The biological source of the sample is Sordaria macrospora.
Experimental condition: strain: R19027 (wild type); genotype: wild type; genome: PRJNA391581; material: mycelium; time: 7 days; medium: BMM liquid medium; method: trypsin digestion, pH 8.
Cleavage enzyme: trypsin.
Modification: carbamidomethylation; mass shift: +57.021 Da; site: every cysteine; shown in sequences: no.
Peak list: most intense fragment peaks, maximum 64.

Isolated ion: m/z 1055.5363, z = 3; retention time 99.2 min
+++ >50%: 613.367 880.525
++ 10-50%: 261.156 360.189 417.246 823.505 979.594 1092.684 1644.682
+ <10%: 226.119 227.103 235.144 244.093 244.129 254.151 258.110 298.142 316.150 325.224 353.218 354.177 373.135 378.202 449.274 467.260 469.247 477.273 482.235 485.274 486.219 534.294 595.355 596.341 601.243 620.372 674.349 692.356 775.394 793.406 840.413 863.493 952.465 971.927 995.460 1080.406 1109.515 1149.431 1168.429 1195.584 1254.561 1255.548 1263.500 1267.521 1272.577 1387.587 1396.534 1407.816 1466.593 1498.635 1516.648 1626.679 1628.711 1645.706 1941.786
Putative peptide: LTYVGSATSDNYDQELDSLLVGPIPVGVNK - near certain
Calculated mass: 3163.5925 Da | Precursor mass error: -1.7 ppm | Explained intensity: 85% | Species: Sordaria macrospora | Neutral mass: 3163.587 Da | Stretches of unproven order: L1-Y3, S6-A7, S9-D10, Q14-E15, D17-L19, P23-I24, P25-V26, G27-V28, N29-K30
Peak assignments: internal DQ at 244.093, y2-NH3+ at 244.129, internal VGP at 254.151, internal QE at 258.110, y2+ at 261.156, internal LDS-H2O at 298.142, internal LDS at 316.150, internal PVGV at 353.218, b3-H2O+ at 360.189, internal DQE at 373.135, b3+ at 378.202, y4+ at 417.246, a4+ at 449.274, internal PVGVN at 467.260, b4+ at 477.273, internal DQEL at 486.219, b5+ at 534.294, y6-NH3+ at 596.341, y6+ at 613.367, b7-H2O+ at 674.349, b7+ at 692.356, b8-H2O+ at 775.394, b8+ at 793.406, y8+ at 823.505, y9-NH3+ at 863.493, y9+ at 880.525, y10+ at 979.594, b10+ at 995.460, y11+ at 1092.684, b11+ at 1109.515, b12-H2O+ at 1254.561, b12-NH3+ at 1255.548, b12+ at 1272.577, b13+ at 1387.587, y14+ at 1407.816, b14-NH3+ at 1498.635, b15-H2O+ at 1626.679, b15+ at 1644.682